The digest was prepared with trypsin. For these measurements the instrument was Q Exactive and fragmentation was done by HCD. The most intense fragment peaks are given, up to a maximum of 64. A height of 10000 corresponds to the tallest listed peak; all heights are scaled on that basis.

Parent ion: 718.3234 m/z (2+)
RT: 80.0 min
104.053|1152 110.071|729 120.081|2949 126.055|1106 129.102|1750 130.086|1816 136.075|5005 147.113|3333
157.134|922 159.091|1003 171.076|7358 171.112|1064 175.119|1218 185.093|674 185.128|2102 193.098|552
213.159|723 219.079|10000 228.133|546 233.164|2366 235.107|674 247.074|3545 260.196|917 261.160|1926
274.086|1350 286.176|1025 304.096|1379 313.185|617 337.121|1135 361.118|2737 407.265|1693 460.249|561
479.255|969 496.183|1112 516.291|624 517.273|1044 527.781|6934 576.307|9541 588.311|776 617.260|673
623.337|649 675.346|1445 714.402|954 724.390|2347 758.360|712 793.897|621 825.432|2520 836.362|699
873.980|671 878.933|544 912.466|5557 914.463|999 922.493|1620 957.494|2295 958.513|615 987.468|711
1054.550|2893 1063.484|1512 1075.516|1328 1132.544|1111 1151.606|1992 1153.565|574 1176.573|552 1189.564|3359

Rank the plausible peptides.
DMGGYSTTTDFIK
Confidence in the match: near certain

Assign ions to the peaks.
y1+ 147.113; y2+ 260.196; y3+ 407.265; y5+ 623.337; y6+ 724.390; y7+ 825.432; y8+ 912.466; y9+ 1075.516; y10+ 1132.544; y11+ 1189.564; b2+ 247.074; b3+ 304.096; b4+ 361.118; y1-H2O+ 129.102; y1-NH3+ 130.086; a2+ 219.079; int. FI-CO 233.164; int. FI 261.160; M immonium 104.053; F immonium 120.081; Y immonium 136.075

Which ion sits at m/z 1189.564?
The peak at m/z 1189.564 is y11+: the last 11 residues (GGYSTTTDFIK), charge 1+.

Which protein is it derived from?
Isocitrate dehydrogenase [NAD] subunit, mitochondrial (Idh3b, Q91VA7), residues 361 to 373.

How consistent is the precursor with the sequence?
Expected m/z 718.3241; deviation -1.0 ppm.